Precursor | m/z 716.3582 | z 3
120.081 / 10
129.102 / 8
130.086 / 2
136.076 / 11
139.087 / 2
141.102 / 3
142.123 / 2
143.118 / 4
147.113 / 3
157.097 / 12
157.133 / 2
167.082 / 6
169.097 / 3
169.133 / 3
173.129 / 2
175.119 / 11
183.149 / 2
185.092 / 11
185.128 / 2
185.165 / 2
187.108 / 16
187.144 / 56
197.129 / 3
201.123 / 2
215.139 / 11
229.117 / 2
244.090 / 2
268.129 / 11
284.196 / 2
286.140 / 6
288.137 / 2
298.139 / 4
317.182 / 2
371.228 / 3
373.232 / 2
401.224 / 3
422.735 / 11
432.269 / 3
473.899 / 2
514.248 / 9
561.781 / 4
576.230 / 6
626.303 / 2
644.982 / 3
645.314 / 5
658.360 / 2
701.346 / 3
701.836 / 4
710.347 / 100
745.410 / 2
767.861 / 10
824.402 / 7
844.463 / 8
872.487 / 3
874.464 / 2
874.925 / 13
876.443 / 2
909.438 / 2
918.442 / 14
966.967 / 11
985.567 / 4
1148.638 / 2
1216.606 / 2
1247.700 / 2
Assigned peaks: Y immonium 136.076; internal PA-CO 141.102; internal PS-CO 157.097; internal PS-H2O 167.082; internal PA 169.097; y1 175.119; internal PS 185.092; internal VS 187.108; a2 187.144; b2-H2O 197.129; internal LD-CO 201.123; b2 215.139; internal LD 229.117; internal PST-H2O 268.129; a3 284.196; internal PST 286.140; internal PAE 298.139; y7++ 422.735; y3 432.269; internal PSTLD 514.248; y9++ 561.781; internal PAEYD 576.230; y10++ 626.303; y17+++ 644.982; y17+++ 13C 645.314; y5 658.360; y12-H2O++ 701.346; y12-NH3++ 701.836; y12++ 710.347; y13++ 767.861; y14++ 824.402; y7 844.463; y15++ 874.925; y16-H2O++ 909.438; y16++ 918.442; y17++ 966.967
Peptide matches:
1) TLPSTLDPAEYDVSPETRR (99%)
Modifications: none
Protein: NADH dehydrogenase [ubiquinone] 1 beta subcomplex subunit 4 (Ndufb4, Q9CQC7)
Location: 13-31
Organism: Mus musculus
Measured neutral mass: 2146.053 Da
Cleavage: one end was not made by the enzyme
Stretches of unproven order: T1-L2, P8-A9, Y11-D12, V13-S14, P15-E16, T17-R18

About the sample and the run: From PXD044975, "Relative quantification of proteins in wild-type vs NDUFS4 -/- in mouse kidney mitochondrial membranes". Sample species: Mus musculus. Sample conditions: material: kidney mitochondrial membranes; genotype: wild type; health: healthy; time: age 4-5 weeks. Proteins were proteolysed with trypsin. Instrument and fragmentation method: Q Exactive HF, HCD.